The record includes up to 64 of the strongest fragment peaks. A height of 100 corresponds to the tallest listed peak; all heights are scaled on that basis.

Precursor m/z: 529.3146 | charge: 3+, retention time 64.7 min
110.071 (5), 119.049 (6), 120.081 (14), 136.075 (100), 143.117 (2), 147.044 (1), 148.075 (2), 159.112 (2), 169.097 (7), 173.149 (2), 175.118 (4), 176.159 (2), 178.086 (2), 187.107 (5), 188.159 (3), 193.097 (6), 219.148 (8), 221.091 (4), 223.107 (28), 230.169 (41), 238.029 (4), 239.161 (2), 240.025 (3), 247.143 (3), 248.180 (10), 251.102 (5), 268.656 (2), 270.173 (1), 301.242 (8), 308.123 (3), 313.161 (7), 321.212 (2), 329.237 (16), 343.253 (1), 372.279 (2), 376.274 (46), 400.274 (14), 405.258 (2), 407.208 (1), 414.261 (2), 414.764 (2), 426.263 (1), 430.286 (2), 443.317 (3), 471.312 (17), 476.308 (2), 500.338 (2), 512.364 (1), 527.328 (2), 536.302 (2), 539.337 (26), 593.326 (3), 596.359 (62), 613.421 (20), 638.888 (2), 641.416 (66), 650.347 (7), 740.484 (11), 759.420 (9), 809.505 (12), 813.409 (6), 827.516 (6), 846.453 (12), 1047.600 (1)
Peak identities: {"y1": 376.27, "y2": 539.34, "y2++": 270.17, "y3": 596.36, "y4": 759.42, "y5": 846.45, "b1": 329.24, "b2": 400.27, "b3": 471.31, "b5": 641.42, "b6": 740.48, "b7": 827.52, "b9": 1047.60, "b7-H2O": 809.51, "a1": 301.24, "a2": 372.28, "a3": 443.32, "a5": 613.42, "internal-VS-CO": 159.11, "internal-VS-H2O": 169.10, "internal-VS": 187.11, "internal-YG-CO": 193.10, "internal-YG": 221.09, "internal-SY-CO": 223.11, "internal-SY": 251.10, "internal-SYG": 308.12, "imm(Y)": 136.08, "whole tag": 230.17}
First choice: (tmt)-VAAGIVSYGYK(tmt)
Probability: 99%
Other candidates: none
Matched intensity: 81%
Backbone bonds with an ion: 9 of 10
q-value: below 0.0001
From protein: Granzyme B(G,H) (Gzmb, P04187)
Protein's organism: Mus musculus

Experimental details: Derived from Mus musculus. Recorded for this sample: material: CD4+ T cell blasts; extract: streptavidin affinity purification; mixed: p110δ-AviTag vs control pull-down, unstimulated vs TCR-stimulated. Cleaved with trypsin. The mass spectrometer used was Q Exactive Plus, with HCD as the fragmentation method.